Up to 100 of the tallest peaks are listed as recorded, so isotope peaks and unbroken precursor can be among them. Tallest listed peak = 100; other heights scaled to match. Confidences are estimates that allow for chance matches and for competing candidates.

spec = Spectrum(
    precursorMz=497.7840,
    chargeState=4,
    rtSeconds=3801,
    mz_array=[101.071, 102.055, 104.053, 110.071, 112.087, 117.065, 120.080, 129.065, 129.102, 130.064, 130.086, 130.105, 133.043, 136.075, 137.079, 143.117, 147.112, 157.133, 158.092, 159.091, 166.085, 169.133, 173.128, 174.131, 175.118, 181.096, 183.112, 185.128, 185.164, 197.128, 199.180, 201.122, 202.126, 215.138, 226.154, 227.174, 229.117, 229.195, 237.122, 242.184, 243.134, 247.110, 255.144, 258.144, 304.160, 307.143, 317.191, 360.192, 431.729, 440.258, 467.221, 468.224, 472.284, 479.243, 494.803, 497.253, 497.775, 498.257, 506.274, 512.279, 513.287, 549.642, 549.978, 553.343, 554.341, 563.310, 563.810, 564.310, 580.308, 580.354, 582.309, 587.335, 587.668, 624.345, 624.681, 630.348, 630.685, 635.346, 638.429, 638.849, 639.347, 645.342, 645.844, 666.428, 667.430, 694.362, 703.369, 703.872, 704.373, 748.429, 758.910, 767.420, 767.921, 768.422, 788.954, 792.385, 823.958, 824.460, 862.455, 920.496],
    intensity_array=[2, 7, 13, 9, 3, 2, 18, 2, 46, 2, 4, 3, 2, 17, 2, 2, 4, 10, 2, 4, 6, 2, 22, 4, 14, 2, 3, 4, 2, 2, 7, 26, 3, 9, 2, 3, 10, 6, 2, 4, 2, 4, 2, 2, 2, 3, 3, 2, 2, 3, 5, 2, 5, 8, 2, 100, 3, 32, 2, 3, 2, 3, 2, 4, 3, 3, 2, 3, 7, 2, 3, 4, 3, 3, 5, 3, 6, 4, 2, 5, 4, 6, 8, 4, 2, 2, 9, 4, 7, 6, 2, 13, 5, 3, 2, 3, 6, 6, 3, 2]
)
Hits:
* VELLKELSRKPDIYER [99%]
Elemental formula: C89H150N24O27
Monoisotopic mass: 1987.1102 Da
Explained intensity: 29%
Bonds covered: 12 of 15
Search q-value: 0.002
Measured neutral mass: 1987.107 Da
Residues the ladder does not order: S8-K10, P11-D12
Peak annotations: [(201.122, "a2"), (136.075, "Y immonium"), (175.118, "y1"), (767.420, "y12^2"), (229.117, "b2"), (703.369, "y11^2"), (580.308, "y4"), (102.055, "E immonium"), (824.460, "y13^2+i"), (823.958, "y13^2"), (638.849, "y10^2"), (467.221, "y3"), (767.921, "y12^2+i"), (587.335, "y14^3"), (639.347, "y10^2+i"), (703.872, "y11^2+i"), (549.642, "y13^3"), (587.668, "y14^3+i"), (792.385, "y6"), (112.087, "R-NH3 immonium"), (768.422, "y12^2+2i"), (202.126, "a2+i"), (497.775, "precursor^4"), (630.348, "y15^3"), (582.309, "y9^2"), (304.160, "y2"), (694.362, "y11-H2O^2"), (549.978, "y13^3+i"), (758.910, "y12-NH3^2"), (158.092, "y1-NH3"), (137.079, "Y immonium+i"), (468.224, "y3+i")]

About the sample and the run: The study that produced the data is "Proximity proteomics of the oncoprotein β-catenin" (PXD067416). Organism(s): Homo sapiens. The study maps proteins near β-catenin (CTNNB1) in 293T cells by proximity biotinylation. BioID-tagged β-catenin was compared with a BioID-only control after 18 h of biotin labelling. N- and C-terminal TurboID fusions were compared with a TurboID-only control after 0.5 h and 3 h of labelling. Conditions of this sample: strain: HEK293T; material: cells, streptavidin pull-down of biotinylated proteins; treatment: biotin; dose: 500 µM biotin; time: 3 h biotin labelling; medium: DMEM with 10% fetal bovine serum. Digestion: trypsin. Fragmentation was carried out by HCD, with LTQ Orbitrap Velos as the instrument.